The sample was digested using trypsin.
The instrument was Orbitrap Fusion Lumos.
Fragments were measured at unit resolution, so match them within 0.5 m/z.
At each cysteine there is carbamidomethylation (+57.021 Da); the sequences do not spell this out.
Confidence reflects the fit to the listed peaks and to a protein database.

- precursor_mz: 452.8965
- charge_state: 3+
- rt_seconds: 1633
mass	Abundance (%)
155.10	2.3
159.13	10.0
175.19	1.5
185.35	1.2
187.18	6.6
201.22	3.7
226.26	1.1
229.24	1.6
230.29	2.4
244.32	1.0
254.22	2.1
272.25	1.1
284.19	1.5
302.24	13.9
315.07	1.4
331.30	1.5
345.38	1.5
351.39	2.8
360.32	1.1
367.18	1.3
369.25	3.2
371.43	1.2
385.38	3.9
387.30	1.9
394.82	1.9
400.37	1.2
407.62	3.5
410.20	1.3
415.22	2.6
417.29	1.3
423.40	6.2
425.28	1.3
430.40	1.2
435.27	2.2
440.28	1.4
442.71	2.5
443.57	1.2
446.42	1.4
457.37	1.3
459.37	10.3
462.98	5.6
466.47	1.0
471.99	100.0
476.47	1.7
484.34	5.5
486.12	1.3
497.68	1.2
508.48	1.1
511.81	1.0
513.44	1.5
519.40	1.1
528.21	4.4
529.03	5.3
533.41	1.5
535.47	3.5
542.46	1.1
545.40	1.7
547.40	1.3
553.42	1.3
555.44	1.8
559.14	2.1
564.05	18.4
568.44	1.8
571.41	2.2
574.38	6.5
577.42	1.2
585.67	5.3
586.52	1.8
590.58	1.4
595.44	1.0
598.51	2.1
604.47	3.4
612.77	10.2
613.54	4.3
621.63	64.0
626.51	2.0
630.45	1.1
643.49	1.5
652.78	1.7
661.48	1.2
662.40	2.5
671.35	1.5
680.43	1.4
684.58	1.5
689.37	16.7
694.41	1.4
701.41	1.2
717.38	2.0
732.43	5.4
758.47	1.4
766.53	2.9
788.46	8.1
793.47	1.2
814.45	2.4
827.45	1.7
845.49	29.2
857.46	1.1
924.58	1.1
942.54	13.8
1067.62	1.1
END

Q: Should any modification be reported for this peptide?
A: The answer is no.

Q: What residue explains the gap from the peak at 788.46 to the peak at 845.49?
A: The two peaks differ by 57.03; this matches glycine (G), residue mass 57.02.

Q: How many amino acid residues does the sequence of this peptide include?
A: Residues: 13.

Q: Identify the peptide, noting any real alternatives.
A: DADLPGVDDVRGK
Match confidence: very high

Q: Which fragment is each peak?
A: 459.37 [y4], 230.29 [y4^2], 574.38 [y5], 689.37 [y6], 788.46 [y7], 845.49 [y8], 423.40 [y8^2], 942.54 [y9], 471.99 [y9^2], 621.63 [y12^2], 302.24 [b3], 415.22 [b4], 159.13 [a2], 612.77 [y12-NH3^2 or y12-H2O^2]

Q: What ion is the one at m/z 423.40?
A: The annotation at m/z 423.40 is y8^2, which stands for the last 8 residues (GVDDVRGK), charge 2+.

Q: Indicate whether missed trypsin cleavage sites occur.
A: The missed-cleavage count is 1, with no cut after R11.